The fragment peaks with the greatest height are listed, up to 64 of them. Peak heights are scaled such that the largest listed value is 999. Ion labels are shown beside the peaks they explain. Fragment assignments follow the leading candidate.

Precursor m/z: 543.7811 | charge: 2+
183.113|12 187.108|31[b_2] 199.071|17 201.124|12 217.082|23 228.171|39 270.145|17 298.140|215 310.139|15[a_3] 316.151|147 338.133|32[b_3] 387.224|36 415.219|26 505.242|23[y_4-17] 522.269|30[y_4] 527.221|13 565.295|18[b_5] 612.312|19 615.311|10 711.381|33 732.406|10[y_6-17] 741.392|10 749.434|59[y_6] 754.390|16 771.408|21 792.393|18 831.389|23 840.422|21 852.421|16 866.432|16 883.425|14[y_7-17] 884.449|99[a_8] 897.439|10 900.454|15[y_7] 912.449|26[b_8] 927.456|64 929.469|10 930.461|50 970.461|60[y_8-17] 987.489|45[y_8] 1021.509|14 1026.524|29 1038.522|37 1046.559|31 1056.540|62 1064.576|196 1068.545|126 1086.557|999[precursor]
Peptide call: VSEVKPSYR + a sodium ion in place of a proton (+21.982 Da) (site open) (0.40)
Measured neutral mass: 1085.548 Da

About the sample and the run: The sample was taken from Homo sapiens. The study profiles the host RNA-binding proteins bound to the HIV-1 genomic RNA inside virions, using in virion RNA interactome capture (UV cross-linking and oligo(dT) capture of particles from infected SupT1 cells, against non-irradiated and mock controls). Further datasets are the Rev protein interactome (Flag IP from infected SupT1 cells against untagged Rev), PURA/PURB-EGFP interactomes in Jurkat cells, and the SupT1 whole-cell proteome. Sample conditions: strain: Jurkat Flp-In T-REx; material: GFP-trap immunoprecipitate from cell lysate. Protease: trypsin. Run on Q Exactive. Processing: isotope clusters collapsed and converted to charge 1; other peaks left as measured.